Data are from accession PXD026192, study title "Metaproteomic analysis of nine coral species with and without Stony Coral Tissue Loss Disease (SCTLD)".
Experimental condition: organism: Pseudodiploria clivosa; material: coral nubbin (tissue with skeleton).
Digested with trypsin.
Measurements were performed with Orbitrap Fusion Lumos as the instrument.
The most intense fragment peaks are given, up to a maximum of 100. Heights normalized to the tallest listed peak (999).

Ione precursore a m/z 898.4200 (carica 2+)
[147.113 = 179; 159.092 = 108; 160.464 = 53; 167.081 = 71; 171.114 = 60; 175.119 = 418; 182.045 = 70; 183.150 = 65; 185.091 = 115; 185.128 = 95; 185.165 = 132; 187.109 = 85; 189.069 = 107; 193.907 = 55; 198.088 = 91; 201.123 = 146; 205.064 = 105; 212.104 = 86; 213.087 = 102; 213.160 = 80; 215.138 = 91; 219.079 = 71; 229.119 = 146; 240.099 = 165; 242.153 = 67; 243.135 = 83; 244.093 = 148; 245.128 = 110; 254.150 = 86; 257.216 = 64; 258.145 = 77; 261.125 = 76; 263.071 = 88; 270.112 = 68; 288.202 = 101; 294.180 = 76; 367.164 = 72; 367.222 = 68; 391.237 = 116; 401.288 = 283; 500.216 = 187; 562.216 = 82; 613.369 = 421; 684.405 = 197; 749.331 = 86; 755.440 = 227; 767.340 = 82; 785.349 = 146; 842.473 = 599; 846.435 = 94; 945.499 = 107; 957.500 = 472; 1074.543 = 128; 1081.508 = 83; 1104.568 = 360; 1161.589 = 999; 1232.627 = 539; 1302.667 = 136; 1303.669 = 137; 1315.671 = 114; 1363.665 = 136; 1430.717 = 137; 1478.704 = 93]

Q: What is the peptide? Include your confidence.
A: GM[+15.9949]LDMAGFDSAAPDIIR (confidence 0.95)

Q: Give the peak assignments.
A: 175.12 is y1; 288.20 is y2; 401.29 is y3; 613.37 is y5; 684.41 is y6; 755.44 is y7; 842.47 is y8; 957.50 is y9; 1104.57 is y10; 1161.59 is y11; 1232.63 is y12; 1363.67 is y13; 1478.70 is y14; 205.06 is b2; 254.15 is b3-CH4SO; 500.22 is b5-CH4SO; 185.09 is internal PD-CO; 201.12 is internal LD-CO; 213.09 is internal PD; 229.12 is internal LD; 261.13 is internal M[+15.9949]L

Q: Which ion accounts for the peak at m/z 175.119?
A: The peak at m/z 175.119 is the ion y1, which here means the last residue (R), charge 1+.

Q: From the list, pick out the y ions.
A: y1, y2, y3, y5, y6, y7, y8, y9, y10, y11, y12, y13 and y14.